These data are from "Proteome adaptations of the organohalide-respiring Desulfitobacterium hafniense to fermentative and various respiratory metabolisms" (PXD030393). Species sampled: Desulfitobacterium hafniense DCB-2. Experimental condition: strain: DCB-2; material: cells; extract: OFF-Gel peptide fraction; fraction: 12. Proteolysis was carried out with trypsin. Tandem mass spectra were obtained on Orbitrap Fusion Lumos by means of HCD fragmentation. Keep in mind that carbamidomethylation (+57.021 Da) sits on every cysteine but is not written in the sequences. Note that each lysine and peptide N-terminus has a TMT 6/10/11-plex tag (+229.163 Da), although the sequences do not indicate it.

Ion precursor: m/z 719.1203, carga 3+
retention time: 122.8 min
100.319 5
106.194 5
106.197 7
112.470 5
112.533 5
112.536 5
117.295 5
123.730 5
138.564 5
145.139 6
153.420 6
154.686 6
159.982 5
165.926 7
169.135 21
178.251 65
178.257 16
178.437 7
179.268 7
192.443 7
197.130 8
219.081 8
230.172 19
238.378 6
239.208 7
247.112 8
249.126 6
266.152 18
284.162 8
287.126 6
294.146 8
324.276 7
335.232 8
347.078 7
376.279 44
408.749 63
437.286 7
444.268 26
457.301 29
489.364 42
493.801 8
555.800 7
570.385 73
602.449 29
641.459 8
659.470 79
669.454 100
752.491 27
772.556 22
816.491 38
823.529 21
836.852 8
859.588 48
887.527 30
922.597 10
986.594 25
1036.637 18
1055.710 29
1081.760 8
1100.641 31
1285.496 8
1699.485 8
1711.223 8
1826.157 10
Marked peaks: y_1 (376.28), y_2 (489.36), y_3 (602.45), y_4 (659.47), y_5 (772.56), y_6 (859.59), y_8 (1055.71), b_3 (457.30), b_4 (570.39), b_5 (669.45), b_6 (816.49), b_7 (887.53), b_8 (986.59), b_9 (1100.64), y_4-H2O (641.46), b_6-CH4SO (752.49), b_7-CH4SO (823.53), b_8-CH4SO (922.60), b_9-CH4SO (1036.64), int PV-CO (169.14), int PV (197.13), int M(ox)A (219.08), int VM(ox) (247.11), int PVS-H2O (266.15), int PVS (284.16), cleaved tag (230.17)
Suggested sequence: GGLLVM(ox)AVNPVSLGLLK (99%)
Modified residues: oxidation on M6 | Elemental formula: C93[13C]8H177N21[15N]2O25S | Share of listed intensity explained: 67% | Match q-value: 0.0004 | Protein: Probable glycine dehydrogenase (decarboxylating) subunit 1 (gcvPA, B8FT31) | Position in protein: 232-248